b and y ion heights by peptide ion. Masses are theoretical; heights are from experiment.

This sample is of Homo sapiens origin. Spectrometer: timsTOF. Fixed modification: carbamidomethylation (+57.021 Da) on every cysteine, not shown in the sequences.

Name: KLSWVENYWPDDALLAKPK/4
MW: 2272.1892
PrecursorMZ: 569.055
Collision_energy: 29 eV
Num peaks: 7
534.308 999 y10++
556.382 599 y5+
614.366 346 b5+
627.348 753 y11++
743.409 154 b6+
855.530 315 y8+
1020.515 353 b8+

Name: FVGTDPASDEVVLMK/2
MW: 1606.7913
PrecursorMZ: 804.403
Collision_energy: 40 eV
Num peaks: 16
247.144 764 b2+
304.166 854 b3+
391.237 999 y3+
490.306 385 y4+
520.240 709 b5+
589.374 106 y5+
688.330 100 b7+
775.362 363 b8+
833.444 469 y7+
890.389 257 b9+
920.476 257 y8+
991.513 335 y9+
1088.566 430 y10+
1203.593 262 y11+
1217.568 391 b12+
1361.662 240 y13+

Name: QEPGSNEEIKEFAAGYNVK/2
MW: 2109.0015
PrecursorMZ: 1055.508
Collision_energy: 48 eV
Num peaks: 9
499.215 890 b5+
580.309 796 y5+
651.346 796 y6+
722.383 718 y7+
869.452 780 y8+
984.427 687 b9+
998.494 999 y9+
1112.522 687 b10+
1126.589 968 y10+

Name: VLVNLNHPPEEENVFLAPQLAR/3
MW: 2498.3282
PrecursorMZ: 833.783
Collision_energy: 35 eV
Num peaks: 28
292.679 395 y5++
359.240 444 y3+
426.271 465 b4+
458.274 541 y8++
539.355 395 b5+
557.306 361 b10++
584.352 645 y5+
621.828 618 b11++
653.398 999 b6+
655.389 645 y6+
686.349 603 b12++
743.370 958 b13++
768.473 402 y7+
790.457 291 b7+
792.904 562 b14++
866.439 229 b15++
915.541 700 y8+
922.981 208 b16++
958.499 402 b17++
980.997 736 y17++
1014.609 381 y9+
1094.561 548 y19++
1113.605 284 b10+
1128.652 229 y10+
1144.095 569 y20++
1242.648 361 b11+
1485.733 395 b13+
1584.802 402 b14+

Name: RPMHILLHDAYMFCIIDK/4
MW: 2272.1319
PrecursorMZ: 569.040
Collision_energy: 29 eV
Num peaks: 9
375.224 616 y3+
488.308 883 y4+
557.303 593 b9++
592.821 895 b10++
648.339 523 y5+
674.353 964 b11++
795.407 883 y6+
819.905 999 y13++
861.513 105 b7+

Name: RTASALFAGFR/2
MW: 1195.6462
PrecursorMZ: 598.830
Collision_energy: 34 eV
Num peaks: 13
450.246 418 y4+
487.262 489 b5+
597.314 214 y5+
600.346 550 b6+
710.398 795 y6+
747.415 897 b7+
781.436 999 y7+
818.452 662 b8+
868.468 438 y8+
875.473 540 b9+
939.505 683 y9+
1022.542 571 b10+
1040.552 764 y10+

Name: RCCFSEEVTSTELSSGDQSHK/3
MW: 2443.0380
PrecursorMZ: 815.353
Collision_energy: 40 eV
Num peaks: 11
585.239 324 b9++
614.289 477 y5+
624.238 999 b4+
671.311 711 y6+
679.279 576 b11++
840.313 243 b6+
845.375 306 y8+
958.459 387 y9+
969.355 396 b7+
1169.471 180 b9+
1188.549 216 y11+